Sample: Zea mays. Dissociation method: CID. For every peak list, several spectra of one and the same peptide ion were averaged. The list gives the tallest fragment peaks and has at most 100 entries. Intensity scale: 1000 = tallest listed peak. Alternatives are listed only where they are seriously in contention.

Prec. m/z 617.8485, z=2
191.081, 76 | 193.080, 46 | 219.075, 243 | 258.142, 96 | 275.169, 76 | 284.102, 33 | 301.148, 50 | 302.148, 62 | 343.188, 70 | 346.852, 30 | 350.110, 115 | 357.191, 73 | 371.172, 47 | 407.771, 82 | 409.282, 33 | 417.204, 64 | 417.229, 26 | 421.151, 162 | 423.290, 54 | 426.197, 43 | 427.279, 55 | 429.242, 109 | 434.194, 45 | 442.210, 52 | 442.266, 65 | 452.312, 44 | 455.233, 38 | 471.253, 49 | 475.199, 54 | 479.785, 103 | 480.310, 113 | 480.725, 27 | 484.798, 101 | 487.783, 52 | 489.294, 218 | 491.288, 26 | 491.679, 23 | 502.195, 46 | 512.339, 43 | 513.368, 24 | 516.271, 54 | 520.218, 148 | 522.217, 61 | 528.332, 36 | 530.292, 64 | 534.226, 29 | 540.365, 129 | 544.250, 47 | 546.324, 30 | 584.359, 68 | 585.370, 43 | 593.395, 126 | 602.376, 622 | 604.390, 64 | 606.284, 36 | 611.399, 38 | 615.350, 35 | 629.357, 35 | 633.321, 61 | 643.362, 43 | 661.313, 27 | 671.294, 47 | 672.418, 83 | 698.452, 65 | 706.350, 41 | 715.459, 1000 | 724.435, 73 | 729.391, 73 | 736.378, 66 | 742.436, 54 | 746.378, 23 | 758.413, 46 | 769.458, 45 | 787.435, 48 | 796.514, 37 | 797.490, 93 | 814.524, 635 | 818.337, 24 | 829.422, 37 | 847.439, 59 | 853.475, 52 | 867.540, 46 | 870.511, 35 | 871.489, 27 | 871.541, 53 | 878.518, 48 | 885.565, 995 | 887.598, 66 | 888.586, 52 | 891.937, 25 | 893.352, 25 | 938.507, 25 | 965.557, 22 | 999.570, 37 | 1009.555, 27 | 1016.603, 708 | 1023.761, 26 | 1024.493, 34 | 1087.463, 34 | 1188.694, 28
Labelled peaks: 275.169 -> y2, 489.294 -> y4, 602.376 -> y5, 715.459 -> y6, 814.524 -> y7, 407.771 -> y7++, 885.565 -> y8, 1016.603 -> y9, 219.075 -> b2, 350.110 -> b3, 421.151 -> b4, 520.218 -> b5, 633.321 -> b6, 746.378 -> b7, 847.439 -> b8, 258.142 -> y2-NH3, 584.359 -> y5-H2O, 585.370 -> y5-NH3, 698.452 -> y6-NH3, 796.514 -> y7-H2O, 797.490 -> y7-NH3, 867.540 -> y8-H2O, 999.570 -> y9-NH3, 502.195 -> b5-H2O, 829.422 -> b8-H2O, 191.081 -> a2, 302.148 -> int. MAV, 343.188 -> int. TLQ, 427.279 -> int. VLLT
Rank 1: SMMAVLLTLQK (prob. 99%)
PTMs: none
Matched intensity: 63%
Bond coverage: 8 of 10
Order not fixed by the main ion series: S1-M2, Q10-K11